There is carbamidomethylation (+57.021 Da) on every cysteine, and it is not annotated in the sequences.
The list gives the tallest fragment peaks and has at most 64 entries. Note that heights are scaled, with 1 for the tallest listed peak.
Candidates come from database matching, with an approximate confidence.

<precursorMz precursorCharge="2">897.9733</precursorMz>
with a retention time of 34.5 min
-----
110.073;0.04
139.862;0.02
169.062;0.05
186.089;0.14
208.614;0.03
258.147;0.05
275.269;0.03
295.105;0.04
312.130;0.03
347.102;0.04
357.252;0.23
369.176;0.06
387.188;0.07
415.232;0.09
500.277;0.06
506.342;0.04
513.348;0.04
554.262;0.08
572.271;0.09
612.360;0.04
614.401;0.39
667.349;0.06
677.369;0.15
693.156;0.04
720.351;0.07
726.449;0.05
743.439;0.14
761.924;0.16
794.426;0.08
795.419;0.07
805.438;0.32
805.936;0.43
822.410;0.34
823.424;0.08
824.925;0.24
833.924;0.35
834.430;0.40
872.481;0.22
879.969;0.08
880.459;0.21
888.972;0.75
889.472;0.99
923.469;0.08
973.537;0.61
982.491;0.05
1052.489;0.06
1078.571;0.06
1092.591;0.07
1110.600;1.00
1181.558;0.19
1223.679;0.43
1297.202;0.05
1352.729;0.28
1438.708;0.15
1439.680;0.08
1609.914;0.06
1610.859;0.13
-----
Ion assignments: 357.25 y3, 513.35 y4, 614.40 y5, 743.44 y6, 872.48 y7, 973.54 y8, 1110.60 y9, 1223.68 y10, 1352.73 y11, 761.92 y13^2+, 805.44 y14^2+, 186.09 b2, 572.27 b6, 822.41 b8, 923.47 b9, 1052.49 b10, 1181.56 b11, 1438.71 b13, 824.93 b15^2+, 1092.59 y9-H2O, 169.06 b2-NH3, 312.13 b4-H2O, 554.26 b6-H2O, 667.35 b7-H2O, 794.43 a8, 888.97 p-H2O^2+, 889.47 p-NH3^2+, 258.15 SGL internal, 387.19 SGLE internal, 110.07 imm H, 805.94 y14^2+ isotope
Top candidate: GQSGLELHTEETRPLK, 0.99
Modifications: none
Chemical formula: C76H127N23O27
Calculated mass: 1793.9272 Da
Mass error: +2.7 ppm
Share of listed intensity explained: 77%
Bonds covered: 12 of 15
Organism: Homo sapiens

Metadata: Taxonomy: Homo sapiens. Dissociation method: HCD.